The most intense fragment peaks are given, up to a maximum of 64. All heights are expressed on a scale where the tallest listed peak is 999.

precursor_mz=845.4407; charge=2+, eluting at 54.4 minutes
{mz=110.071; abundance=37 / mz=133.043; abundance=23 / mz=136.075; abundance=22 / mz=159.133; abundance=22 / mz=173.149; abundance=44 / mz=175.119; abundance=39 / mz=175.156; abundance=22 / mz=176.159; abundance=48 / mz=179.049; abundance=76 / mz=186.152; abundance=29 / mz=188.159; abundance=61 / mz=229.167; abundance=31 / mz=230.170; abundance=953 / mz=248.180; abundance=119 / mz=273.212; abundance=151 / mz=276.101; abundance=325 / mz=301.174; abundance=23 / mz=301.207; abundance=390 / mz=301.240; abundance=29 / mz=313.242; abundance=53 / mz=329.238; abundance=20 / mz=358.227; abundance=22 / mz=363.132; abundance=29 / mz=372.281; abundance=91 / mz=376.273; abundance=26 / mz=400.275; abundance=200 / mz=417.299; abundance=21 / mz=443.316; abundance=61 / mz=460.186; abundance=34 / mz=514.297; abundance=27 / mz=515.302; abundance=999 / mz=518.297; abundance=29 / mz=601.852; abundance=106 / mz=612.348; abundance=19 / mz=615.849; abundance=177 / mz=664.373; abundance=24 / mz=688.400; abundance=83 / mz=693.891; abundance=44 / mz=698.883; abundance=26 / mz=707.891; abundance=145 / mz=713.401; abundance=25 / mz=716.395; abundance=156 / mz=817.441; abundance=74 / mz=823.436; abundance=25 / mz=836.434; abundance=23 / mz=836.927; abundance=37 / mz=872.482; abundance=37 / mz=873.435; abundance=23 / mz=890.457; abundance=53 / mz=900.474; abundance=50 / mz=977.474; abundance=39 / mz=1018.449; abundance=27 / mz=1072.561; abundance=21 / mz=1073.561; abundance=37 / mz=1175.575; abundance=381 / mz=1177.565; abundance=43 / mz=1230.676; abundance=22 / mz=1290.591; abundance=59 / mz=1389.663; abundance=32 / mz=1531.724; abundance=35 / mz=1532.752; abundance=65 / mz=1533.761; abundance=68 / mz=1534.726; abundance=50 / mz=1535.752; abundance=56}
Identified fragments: 179.049 -> y1+; 276.101 -> y2+; 363.132 -> y3+; 460.186 -> y4+; 817.441 -> y5+; 977.474 -> y6+; 1175.575 -> y8+; 1290.591 -> y9+; 1389.663 -> y10+; 301.207 -> b1+; 400.275 -> b2+; 515.302 -> b3+; 612.348 -> b4+; 713.401 -> b5+; 873.435 -> b6+; 615.849 -> b7++; 664.373 -> b8++; 707.891 -> b9++; 698.883 -> b9-H2O++; 273.212 -> a1+; 372.281 -> a2+; 836.434 -> prec-H2O++; 836.927 -> prec-NH3++; 518.297 -> int C[Carbamidomethyl]K[TMT6plex]; 716.395 -> int PTC[Carbamidomethyl]K[TMT6plex]; 900.474 -> int PTC[Carbamidomethyl]K[TMT6plex]PS; 133.043 -> C(cam) immonium; 230.170 -> intact tag
Peptide matches:
#1 [TMT6plex]-AVDPTC[Carbamidomethyl]K[TMT6plex]PSPC[Carbamidomethyl] (99%)
Mods: a TMT 6/10/11-plex tag on the N-terminus, carbamidomethylation on C6, a TMT 6/10/11-plex tag on K7 and carbamidomethylation on C11
Formula: C66[13C]8H122N16[15N]2O22S2
Intensity explained: 75%
Cleavages seen: 10 of 10
Organism: Bos taurus
Precursor neutral mass: 1688.867 Da
Peptide ends: one end was not made by the enzyme
Order not fixed by the main ion series: none

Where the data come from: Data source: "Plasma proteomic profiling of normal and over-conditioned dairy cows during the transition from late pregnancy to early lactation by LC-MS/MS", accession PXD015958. The sample analysed here came from Bos taurus. Conditions of this sample: strain: Holstein; material: blood plasma. Proteolytic enzyme: trypsin. MS used: Q Exactive Plus.